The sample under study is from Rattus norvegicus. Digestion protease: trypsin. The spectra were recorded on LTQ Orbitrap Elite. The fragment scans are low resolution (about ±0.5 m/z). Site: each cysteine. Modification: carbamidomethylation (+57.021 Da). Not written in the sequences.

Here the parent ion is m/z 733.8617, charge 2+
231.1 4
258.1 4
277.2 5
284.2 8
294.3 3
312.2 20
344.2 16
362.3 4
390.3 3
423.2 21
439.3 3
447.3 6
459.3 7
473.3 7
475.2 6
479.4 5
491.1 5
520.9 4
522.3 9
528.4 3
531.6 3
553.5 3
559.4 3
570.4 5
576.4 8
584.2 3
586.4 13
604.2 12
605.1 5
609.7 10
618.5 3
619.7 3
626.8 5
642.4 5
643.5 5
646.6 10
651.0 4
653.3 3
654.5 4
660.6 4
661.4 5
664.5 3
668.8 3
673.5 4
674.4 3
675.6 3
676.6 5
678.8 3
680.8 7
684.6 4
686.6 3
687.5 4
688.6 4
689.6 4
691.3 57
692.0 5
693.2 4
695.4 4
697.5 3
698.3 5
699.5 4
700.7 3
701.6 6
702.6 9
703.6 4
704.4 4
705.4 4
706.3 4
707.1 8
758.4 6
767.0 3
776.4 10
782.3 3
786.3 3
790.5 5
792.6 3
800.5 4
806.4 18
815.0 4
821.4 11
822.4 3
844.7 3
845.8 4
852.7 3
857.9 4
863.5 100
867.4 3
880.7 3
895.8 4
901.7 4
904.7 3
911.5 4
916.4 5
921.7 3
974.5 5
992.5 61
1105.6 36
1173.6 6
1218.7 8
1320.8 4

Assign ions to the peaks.
b2-H2O+ (231.1), y2+ (294.3), b3-H2O+ (344.2), b3+ (362.3), y8-H2O++ (423.2), a4+ (447.3), y4+ (479.4), a5+ or y5-H2O+ (576.4), b5-H2O+ (586.4), y11++ (609.7), b6+ (661.4), y6-H2O+ (673.5), y6+ (691.3), b7-H2O+ (758.4), b7+ (776.4), y7+ (806.4), y8+ (863.5), y9-H2O+ (974.5), y9+ (992.5), y10+ (1105.6), b11+ (1173.6), y11+ (1218.7), b12+ (1320.8)

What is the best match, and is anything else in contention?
{"FTILEGDPDGQFK": "99%"}

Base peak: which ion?
The peak at m/z 863.5 is assigned to y8+, which represents the last 8 residues (GDPDGQFK), charge 1+.

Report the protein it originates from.
Cadherin-15 (Cdh15, Q75NI5), residues 297 to 309.

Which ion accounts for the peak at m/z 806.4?
The annotation at m/z 806.4 is y7+, which stands for the last 7 residues (DPDGQFK), charge 1+.

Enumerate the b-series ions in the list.
b3, b6, b7, b11 and b12.